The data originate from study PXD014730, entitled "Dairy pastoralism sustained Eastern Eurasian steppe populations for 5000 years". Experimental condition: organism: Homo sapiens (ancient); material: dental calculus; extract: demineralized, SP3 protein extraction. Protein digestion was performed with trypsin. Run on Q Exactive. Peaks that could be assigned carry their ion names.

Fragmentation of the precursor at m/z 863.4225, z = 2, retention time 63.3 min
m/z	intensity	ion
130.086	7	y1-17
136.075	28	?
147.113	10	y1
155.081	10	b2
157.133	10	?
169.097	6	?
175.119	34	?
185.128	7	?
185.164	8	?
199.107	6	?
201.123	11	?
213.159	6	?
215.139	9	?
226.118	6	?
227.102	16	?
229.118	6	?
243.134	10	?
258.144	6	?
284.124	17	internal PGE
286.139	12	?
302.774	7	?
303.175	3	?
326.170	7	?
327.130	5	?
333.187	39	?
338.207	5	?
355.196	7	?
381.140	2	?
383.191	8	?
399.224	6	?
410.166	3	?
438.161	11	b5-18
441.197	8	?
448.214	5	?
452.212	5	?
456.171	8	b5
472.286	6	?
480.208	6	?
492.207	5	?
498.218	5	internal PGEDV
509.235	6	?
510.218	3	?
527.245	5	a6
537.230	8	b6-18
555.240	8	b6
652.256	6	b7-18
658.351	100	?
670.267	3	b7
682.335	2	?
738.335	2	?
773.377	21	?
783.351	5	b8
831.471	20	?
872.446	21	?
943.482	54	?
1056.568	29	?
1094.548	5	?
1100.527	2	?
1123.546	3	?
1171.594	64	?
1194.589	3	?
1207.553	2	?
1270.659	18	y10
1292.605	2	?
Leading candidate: GPGEDVDLFDMKQFK
Match probability: 90%
Next best: none
PTMs: none
Precursor error: +13.0 ppm
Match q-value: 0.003
Residues the ladder does not order: G1-P2, G3-D5, F9-F14